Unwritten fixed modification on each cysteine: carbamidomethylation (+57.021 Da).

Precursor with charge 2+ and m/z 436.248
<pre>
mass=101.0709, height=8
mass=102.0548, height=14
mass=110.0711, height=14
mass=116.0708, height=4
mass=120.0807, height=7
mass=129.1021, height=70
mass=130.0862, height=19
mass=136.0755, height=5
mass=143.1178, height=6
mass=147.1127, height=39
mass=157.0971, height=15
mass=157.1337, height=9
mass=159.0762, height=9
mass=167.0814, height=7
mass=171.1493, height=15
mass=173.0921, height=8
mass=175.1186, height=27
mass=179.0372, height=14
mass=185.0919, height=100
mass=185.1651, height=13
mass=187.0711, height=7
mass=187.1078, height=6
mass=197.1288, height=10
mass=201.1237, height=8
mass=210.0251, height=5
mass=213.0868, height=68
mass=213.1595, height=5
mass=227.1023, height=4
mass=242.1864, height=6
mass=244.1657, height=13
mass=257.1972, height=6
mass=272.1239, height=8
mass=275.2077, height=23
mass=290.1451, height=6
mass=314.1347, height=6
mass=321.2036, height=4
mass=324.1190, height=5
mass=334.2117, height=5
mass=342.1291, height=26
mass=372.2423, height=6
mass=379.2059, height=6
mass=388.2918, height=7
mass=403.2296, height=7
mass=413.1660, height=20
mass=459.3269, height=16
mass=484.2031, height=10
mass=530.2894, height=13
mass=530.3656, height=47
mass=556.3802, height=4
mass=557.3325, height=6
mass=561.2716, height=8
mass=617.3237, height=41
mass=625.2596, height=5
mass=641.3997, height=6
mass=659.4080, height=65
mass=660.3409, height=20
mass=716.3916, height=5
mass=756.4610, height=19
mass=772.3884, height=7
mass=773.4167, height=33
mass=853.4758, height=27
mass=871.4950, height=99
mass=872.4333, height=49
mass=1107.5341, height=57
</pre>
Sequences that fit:
#1 (+26)-DAEAAIKK | toss-up
Neutral mass: 870.481 Da
Peak identities: {"E immonium": 102.0548, "y1-H2O": 129.1021, "y1-NH3": 130.0862, "y1": 147.1127, "a2": 185.0919, "b2": 213.0868, "y2-H2O": 257.1972, "int(AEA)": 272.1239, "y2": 275.2077, "a3": 314.1347, "y6-H2O^2": 321.2036, "b3-H2O": 324.1190, "b3": 342.1291, "y3": 388.2918, "b4": 413.1660, "y4": 459.3269, "b5": 484.2031, "y5": 530.3656, "y6-H2O": 641.3997, "y6": 659.4080}

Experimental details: Derived from Nicotiana benthamiana. The digesting enzyme was trypsin. Note that fragments of known charge are reported as if singly charged.